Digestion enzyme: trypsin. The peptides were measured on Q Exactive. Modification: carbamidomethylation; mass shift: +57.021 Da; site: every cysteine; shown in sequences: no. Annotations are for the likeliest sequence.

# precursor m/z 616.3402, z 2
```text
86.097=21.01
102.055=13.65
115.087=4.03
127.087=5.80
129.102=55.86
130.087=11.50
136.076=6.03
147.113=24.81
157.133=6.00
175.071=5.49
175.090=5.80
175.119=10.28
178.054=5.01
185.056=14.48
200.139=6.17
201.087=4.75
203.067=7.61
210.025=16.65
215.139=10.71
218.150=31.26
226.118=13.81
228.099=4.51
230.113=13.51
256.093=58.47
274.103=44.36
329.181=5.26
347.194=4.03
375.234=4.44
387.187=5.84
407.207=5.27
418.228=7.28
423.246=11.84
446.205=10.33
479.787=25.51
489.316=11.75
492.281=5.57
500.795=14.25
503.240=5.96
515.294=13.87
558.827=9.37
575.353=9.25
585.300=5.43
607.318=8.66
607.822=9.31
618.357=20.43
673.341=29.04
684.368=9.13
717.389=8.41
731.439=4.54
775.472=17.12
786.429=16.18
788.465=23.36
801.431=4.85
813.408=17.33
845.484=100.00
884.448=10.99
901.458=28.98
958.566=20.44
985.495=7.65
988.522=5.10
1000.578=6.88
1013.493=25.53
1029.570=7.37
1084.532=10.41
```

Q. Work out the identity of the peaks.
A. y1 +K 147.113, y4 +SVR 489.316, y5 +E 618.357, y6 +I 731.439, y7 +G 788.465, y8 +G 845.484, y8++ 423.246, y9 +L 958.566, y9++ 479.787, y11++ +SA 558.827, b2 +DS 203.067, b3 +A 274.103, b4 +L 387.187, y1-H2O 129.102, y1-NH3 130.087, b2-H2O 185.056, b3-H2O 256.093, a2 175.071, precursor-NH3++ 607.822, int(SALG) 329.181, imm L/I 86.097, imm E 102.055

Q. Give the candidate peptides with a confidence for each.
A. DSALGGIESVRK [fairly high]
Probable second peptide in the scan: RVEAEVEAEAK (2+, m/z 615.82): y2 218.150, y3 347.194, y4 418.228, b5 585.300, b6 684.368, b7 813.408, b8 884.448, b9 1013.493, b10 1084.532